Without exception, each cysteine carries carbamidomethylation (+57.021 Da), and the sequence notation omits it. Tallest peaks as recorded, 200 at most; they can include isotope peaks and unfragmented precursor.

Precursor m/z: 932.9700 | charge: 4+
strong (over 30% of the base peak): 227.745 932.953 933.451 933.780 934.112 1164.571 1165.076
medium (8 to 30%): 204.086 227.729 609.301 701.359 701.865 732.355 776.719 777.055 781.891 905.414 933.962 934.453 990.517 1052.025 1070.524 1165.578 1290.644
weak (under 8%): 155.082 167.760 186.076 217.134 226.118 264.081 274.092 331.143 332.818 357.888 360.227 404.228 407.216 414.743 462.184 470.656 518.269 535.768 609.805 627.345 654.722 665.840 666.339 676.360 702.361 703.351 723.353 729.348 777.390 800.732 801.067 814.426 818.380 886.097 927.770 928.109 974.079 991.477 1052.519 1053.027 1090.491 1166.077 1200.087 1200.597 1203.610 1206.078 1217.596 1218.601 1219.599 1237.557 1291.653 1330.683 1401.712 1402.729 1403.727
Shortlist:
1) RVEEIWQEFLAPGAPSAINLDSHSYEITSQNVK: very likely
Monoisotopic mass: 3727.8482 Da
Share of listed intensity explained: 31%
Cleavages seen: 9 of 32
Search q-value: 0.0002
Observed mass: 3727.851 Da
Order not fixed by the main ion series: R1-I5, Q7-E8, P12-A14, P15-I27, T28-Q30, N31-K33
Ions assigned: 226.12 APG internal, 360.23 y3, 407.22 b6 2+, 535.77 b8 2+, 609.30 b9 2+, 609.81 b9 2+ 13C, 627.35 b5, 665.84 b10 2+, 676.36 y6, 701.36 b11 2+, 701.87 b11 2+ 13C, 702.36 b11 2+ 13C2, 776.72 y22 3+, 777.06 y22 3+ 13C, 777.39 y22 3+ 13C2, 1052.03 y19 2+, 1052.52 y19 2+ 13C, 1053.03 y19 2+ 13C2, 1070.52 b8, 1164.57 y22 2+, 1165.08 y22 2+ 13C, 1165.58 y22 2+ 13C2, 1166.08 y22 2+ 13C3, 1200.09 y23 2+, 1200.60 y23 2+ 13C, 1203.61 b22-H2O 2+, 1217.60 b9, 1218.60 b9 13C, 1219.60 b9 13C2, 1330.68 b10, 1401.71 b11

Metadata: For digestion, trypsin was used. Fragment ions were generated by HCD.